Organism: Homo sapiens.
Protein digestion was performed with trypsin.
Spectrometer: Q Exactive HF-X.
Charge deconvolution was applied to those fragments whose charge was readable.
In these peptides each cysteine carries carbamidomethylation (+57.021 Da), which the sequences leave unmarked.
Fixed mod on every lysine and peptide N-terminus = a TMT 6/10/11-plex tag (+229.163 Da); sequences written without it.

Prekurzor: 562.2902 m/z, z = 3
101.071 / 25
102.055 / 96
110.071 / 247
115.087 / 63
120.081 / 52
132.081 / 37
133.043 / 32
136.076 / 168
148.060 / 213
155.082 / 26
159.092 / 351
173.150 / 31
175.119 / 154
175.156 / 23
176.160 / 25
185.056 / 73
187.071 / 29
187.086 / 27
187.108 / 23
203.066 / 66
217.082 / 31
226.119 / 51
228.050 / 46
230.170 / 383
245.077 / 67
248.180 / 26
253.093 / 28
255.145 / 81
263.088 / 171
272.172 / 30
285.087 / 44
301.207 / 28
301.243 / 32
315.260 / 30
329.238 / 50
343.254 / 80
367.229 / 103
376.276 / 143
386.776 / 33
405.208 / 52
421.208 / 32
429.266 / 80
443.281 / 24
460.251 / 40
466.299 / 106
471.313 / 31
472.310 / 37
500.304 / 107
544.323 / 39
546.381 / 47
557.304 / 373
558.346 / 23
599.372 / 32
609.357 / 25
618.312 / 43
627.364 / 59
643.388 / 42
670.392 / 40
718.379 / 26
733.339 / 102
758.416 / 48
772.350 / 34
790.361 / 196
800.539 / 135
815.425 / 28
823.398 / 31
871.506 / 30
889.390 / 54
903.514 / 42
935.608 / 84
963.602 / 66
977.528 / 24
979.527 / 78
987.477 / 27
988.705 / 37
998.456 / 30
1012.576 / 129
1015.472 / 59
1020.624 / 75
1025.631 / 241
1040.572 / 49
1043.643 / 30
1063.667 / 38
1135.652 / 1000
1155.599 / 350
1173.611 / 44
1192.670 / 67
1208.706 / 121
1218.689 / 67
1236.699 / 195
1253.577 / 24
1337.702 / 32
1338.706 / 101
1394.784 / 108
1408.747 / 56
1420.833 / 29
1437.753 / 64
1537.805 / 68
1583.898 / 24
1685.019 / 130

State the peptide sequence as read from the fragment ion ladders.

With m/z 562.2902 and charge 3+, the precursor has a neutral mass of 1683.849 Da.

b-ion series, N-terminus onward, starting at 1.007 (a proton):
b1 329.238: +328.231 = V with the terminal +229.16
b2 443.281: +114.043 = N
b3 800.539: +357.258 = K(+229.16)
b4 963.602: +163.063 = Y
b5 1020.624: +57.022 = G
b6 1135.652: +115.028 = D
b7 1236.699: +101.047 = T
b9 1537.805: +301.106 = a gap that may be D + W (this step gives no order)
Remaining mass between the last b ion and MH+ - H2O: 129.04 = E

Reading, N- to C-terminus: VNKYGDT{301.106}E (unresolved stretches are given as masses).

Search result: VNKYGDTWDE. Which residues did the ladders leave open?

Gap 301.106 -> WD (301.106)
Whole peptide: calculated 1683.851 Da, measured 1683.849.

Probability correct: 0.99
Marked peaks: 1135.652 (b6) | 230.170 (tag ion) | 159.092 (imm W) | 148.060 (y1) | 1236.699 (b7) | 263.088 (y2) | 136.076 (imm Y) | 800.539 (b3) | 1208.706 (a7) | 102.055 (imm E) | 935.608 (a4) | 1020.624 (b5) | 1537.805 (b9) | 245.077 (y2-H2O) | 1218.689 (b7-H2O) | 963.602 (b4) | 329.238 (b1) | 301.243 (a1) | 443.281 (b2)